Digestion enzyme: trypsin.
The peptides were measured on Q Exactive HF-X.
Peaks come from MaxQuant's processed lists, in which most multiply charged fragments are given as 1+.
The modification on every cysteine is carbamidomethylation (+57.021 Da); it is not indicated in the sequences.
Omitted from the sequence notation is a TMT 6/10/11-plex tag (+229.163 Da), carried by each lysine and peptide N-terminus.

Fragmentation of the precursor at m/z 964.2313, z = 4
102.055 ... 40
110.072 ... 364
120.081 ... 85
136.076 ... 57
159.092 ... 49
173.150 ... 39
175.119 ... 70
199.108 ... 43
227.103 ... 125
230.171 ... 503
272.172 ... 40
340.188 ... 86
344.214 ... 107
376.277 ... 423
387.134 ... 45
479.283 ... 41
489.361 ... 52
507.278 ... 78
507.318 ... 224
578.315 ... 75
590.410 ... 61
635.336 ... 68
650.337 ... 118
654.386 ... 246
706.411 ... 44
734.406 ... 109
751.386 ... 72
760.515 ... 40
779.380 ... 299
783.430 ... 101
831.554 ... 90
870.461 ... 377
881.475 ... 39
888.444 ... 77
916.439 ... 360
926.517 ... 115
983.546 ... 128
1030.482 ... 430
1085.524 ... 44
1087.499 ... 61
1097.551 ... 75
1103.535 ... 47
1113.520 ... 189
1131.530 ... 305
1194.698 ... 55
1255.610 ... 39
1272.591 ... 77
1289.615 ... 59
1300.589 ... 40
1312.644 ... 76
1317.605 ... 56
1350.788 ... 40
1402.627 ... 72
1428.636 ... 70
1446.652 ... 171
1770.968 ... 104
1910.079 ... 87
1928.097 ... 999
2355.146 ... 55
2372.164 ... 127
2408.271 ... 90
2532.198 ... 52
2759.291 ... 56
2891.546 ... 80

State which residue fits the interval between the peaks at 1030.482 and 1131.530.
The step is 101.048; threonine (T) has residue mass 101.048 and matches it.

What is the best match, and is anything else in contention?
GFSEEHNTWEPEKNLDCPELISEFMK
Assignment confidence: 99%

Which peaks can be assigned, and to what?
102.06 is imm(E); 110.07 is imm(H); 120.08 is imm(F); 159.09 is imm(W); 199.11 is int EP-CO; 227.10 is int EP; 230.17 is tag ion; 340.19 is int PEL; 376.28 is y1; 387.13 is int CPE; 507.32 is y2; 650.34 is b4; 654.39 is y3; 751.39 is a5; 779.38 is b5; 783.43 is y4; 870.46 is y5; 888.44 is a6; 916.44 is b6; 926.52 is int PEKNLD; 983.55 is y6; 1030.48 is b7; 1103.54 is a8; 1113.52 is b8-H2O; 1131.53 is b8; 1289.62 is a9; 1300.59 is b9-NH3; 1317.61 is b9; 1428.64 is b10-H2O; 1446.65 is b10; 2355.15 is b16-NH3; 2372.16 is b16; 2408.27 is y16; 2532.20 is b17